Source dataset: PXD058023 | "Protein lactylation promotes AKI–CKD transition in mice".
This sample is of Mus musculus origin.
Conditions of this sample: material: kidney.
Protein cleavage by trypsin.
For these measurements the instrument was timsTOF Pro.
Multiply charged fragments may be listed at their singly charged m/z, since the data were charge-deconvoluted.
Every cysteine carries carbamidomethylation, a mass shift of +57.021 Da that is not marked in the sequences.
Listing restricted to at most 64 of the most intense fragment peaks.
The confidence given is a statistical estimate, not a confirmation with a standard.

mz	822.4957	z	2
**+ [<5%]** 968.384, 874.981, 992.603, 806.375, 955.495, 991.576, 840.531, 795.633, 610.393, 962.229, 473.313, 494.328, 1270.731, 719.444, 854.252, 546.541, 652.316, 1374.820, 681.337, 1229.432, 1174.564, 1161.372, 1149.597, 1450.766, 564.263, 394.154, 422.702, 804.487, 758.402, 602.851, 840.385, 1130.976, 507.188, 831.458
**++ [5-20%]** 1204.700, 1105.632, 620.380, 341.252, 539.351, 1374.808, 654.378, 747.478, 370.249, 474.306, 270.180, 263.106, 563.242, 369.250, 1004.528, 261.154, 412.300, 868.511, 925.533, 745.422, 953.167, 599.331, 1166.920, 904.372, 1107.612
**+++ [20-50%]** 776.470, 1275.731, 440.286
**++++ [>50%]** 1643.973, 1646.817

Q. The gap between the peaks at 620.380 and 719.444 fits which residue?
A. The spacing comes out at 99.064. That corresponds to valine (V), residue mass 99.068.

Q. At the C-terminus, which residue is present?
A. K = lysine.

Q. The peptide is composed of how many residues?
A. Peptide length = 15 residues.

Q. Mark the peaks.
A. 261.154 y2 +NK, 473.313 y4 +VL, 620.380 y5 +F, 719.444 y6 +V, 776.470 y7 +G, 1105.632 y9 +DK[hydroxyisobutyryl], 1204.700 y10 +V, 602.851 y10^2, 1275.731 y11 +A, 1374.808 y12 +V, 270.180 b3 +VGL, 369.250 b4 +V, 440.286 b5 +A, 539.351 b6 +V, 654.378 b7 +D, 868.511 b8 +K[hydroxyisobutyryl], 925.533 b9 +G, 1270.731 b12 +VFV, 341.252 a4, 1643.973 parent

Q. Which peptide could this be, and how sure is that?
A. VGLVAVDK[hydroxyisobutyryl]GVFVLNK
Assignment confidence: probable, 90%
Also possible: n/a

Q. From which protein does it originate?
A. Complement C3 (C3, P01027), residues 592 to 606; the same sequence is also encoded elsewhere (other genes: 1).

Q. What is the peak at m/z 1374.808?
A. m/z 1374.808 represents y12, namely the last 12 residues (VAVDKGVFVLNK), charge 1+.

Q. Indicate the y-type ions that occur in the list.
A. y2, y4, y5, y6, y7, y9, y10, y11 and y12.

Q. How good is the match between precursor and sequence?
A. That is an error of +6.7 ppm, since the calculated m/z is 822.4902.